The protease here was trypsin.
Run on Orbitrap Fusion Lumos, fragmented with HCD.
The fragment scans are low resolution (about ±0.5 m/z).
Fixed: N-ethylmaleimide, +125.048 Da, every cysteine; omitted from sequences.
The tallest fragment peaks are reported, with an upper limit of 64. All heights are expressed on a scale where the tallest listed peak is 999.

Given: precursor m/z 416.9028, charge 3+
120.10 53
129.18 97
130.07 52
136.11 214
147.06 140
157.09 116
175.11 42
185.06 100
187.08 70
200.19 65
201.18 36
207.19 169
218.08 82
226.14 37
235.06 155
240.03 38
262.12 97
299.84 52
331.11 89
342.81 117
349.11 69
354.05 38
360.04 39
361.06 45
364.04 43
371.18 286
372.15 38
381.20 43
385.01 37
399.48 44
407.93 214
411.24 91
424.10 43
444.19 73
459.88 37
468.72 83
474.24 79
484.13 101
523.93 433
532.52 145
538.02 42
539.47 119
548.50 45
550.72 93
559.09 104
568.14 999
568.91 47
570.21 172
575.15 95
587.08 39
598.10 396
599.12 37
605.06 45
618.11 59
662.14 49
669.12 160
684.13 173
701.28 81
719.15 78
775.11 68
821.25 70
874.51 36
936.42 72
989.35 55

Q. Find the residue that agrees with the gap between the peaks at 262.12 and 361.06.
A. Measured gap 98.94 versus residue mass 99.07: a match to valine (V).

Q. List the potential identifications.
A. IAQDHPILVDK (prob. 99%)

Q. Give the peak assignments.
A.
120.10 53 unassigned
129.18 97 y1-H2O
130.07 52 unassigned
136.11 214 unassigned
147.06 140 y1
157.09 116 a2 or b3²⁺
175.11 42 unassigned
185.06 100 b2
187.08 70 unassigned
200.19 65 unassigned
201.18 36 unassigned
207.19 169 unassigned
218.08 82 unassigned
226.14 37 unassigned
235.06 155 unassigned
240.03 38 unassigned
262.12 97 y2
299.84 52 unassigned
331.11 89 unassigned
342.81 117 y6²⁺
349.11 69 unassigned
354.05 38 unassigned
360.04 39 unassigned
361.06 45 y3
364.04 43 unassigned
371.18 286 unassigned
372.15 38 unassigned
381.20 43 unassigned
385.01 37 unassigned
399.48 44 unassigned
407.93 214 unassigned
411.24 91 unassigned
424.10 43 unassigned
444.19 73 unassigned
459.88 37 unassigned
468.72 83 y8²⁺
474.24 79 y4
484.13 101 unassigned
523.93 433 y9-H2O²⁺
532.52 145 unassigned
538.02 42 unassigned
539.47 119 unassigned
548.50 45 unassigned
550.72 93 unassigned
559.09 104 unassigned
568.14 999 y10²⁺
568.91 47 unassigned
570.21 172 unassigned
575.15 95 unassigned
587.08 39 unassigned
598.10 396 unassigned
599.12 37 unassigned
605.06 45 unassigned
618.11 59 unassigned
662.14 49 b6
669.12 160 unassigned
684.13 173 unassigned
701.28 81 unassigned
719.15 78 unassigned
775.11 68 unassigned
821.25 70 unassigned
874.51 36 unassigned
936.42 72 y8
989.35 55 unassigned